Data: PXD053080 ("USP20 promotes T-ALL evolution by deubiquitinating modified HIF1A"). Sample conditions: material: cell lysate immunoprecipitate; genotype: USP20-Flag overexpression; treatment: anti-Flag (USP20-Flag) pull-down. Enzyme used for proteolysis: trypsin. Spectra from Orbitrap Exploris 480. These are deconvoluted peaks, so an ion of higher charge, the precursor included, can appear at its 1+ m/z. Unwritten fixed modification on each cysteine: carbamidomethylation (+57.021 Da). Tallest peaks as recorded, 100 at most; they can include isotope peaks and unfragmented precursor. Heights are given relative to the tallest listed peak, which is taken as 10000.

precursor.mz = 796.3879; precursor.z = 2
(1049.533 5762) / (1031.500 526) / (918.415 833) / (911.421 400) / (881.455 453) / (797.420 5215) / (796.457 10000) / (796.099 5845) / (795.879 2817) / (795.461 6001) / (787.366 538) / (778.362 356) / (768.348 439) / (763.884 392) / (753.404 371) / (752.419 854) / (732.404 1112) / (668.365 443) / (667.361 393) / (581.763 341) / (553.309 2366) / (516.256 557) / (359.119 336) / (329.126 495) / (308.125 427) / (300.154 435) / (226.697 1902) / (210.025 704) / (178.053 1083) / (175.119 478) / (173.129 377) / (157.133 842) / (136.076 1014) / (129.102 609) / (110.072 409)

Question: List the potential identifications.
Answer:
  ALDDQPAEAQPPSPR	0.99

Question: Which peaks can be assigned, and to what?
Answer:
| m/z | ion |
|---|---|
| 157.133 | a(2) |
| 175.119 | y(1) |
| 300.154 | b(3) |
| 359.119 | int DDQ |
| 553.309 | y(5) |
| 752.419 | y(7) |
| 881.455 | y(8) |
| 911.421 | b(9) |
| 1049.533 | y(10) |